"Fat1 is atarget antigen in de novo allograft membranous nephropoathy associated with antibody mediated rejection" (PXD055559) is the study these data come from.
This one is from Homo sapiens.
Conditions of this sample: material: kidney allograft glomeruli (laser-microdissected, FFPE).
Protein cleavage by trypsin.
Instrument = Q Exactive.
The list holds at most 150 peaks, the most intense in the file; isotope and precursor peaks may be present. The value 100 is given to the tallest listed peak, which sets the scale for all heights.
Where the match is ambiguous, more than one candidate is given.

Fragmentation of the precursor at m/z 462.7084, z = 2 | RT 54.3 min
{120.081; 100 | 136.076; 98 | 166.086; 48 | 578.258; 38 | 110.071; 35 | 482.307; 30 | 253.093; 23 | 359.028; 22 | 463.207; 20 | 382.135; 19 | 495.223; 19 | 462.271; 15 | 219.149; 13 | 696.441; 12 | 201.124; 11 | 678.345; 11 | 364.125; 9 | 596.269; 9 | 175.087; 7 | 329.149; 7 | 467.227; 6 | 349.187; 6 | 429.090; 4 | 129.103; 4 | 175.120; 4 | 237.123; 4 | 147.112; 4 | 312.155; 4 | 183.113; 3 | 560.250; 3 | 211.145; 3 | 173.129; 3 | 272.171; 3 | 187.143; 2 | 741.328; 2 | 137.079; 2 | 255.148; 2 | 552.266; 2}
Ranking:
* HDELTYF, 0.98
Mods: none
Chemical formula: C43H57N9O14
Theoretical neutral mass: 923.4025 Da
Mass error: -0.3 ppm
Intensity explained: 68%
Cleavages seen: 5 of 6
Protein's organism: Homo sapiens
Fragment ions: [(110.071, "imm H"), (120.081, "imm F"), (136.076, "imm Y"), (137.079, "imm Y iso1"), (166.086, "y1"), (253.093, "b2"), (329.149, "y2"), (364.125, "b3-H2O"), (382.135, "b3"), (467.227, "a4"), (495.223, "b4"), (578.258, "b5-H2O"), (596.269, "b5"), (741.328, "b6-H2O")]